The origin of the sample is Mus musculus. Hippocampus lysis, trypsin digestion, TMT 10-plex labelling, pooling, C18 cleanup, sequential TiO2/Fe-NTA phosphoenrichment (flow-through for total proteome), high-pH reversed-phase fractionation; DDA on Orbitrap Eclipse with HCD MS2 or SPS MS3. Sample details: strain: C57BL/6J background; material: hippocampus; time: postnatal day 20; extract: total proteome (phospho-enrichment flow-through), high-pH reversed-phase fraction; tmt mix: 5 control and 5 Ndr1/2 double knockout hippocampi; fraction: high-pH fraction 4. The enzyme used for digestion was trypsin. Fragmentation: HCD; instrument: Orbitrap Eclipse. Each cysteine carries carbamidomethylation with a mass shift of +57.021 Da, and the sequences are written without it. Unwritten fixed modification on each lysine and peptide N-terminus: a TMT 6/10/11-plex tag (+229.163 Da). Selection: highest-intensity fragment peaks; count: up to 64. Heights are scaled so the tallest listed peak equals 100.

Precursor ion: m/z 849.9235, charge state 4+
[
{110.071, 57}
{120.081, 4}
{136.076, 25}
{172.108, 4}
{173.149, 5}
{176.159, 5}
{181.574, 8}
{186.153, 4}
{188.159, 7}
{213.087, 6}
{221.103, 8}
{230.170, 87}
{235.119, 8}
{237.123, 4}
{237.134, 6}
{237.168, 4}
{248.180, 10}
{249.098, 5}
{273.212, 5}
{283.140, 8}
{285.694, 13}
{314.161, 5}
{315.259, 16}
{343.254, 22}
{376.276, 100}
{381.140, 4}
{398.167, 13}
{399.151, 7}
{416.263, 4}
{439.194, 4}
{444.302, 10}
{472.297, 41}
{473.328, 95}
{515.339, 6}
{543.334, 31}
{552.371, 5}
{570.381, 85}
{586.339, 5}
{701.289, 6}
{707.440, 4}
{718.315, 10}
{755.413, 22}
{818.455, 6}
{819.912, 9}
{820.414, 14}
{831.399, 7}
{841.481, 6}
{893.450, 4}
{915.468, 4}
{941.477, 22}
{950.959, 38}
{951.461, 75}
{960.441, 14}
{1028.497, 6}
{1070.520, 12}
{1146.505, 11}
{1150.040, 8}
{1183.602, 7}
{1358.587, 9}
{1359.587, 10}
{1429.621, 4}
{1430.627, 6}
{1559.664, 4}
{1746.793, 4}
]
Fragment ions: 376.276 y1, 473.328 y2, 237.168 y2²⁺, 570.381 y3, 285.694 y3²⁺, 707.440 y4, 343.254 b1, 472.297 b2, 543.334 b3, 755.413 b5, 941.477 b7, 1070.520 b8, 1183.602 b9, 819.912 b13²⁺, 893.450 b14²⁺, 950.959 b15²⁺, 552.371 y3-H2O, 315.259 a1, 444.302 a2, 515.339 a3, 213.087 internal PD, 235.119 internal HP, 283.140 internal PGQ, 398.167 internal DPGQ, 399.151 internal PDAD, 718.315 internal PRSDFD, 110.071 imm H, 120.081 imm F, 136.076 imm Y, 230.170 cleaved tag, 820.414 b13²⁺ isotope, 951.461 b15²⁺ isotope
Best candidate: LEAPDADELPRSDFDPGQDTYQHPPK
Confidence: confident, 99%
Mods: only the fixed ones | Elemental formula: C144[13C]8H228N36[15N]2O50 | Monoisotopic mass: 3395.6676 Da | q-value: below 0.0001 | Source protein: Aconitate hydratase, mitochondrial (Aco2, Q99KI0) | Species: Mus musculus | Stretches of unproven order: P4-D5, A6-D7, P10-D13, P16-Q22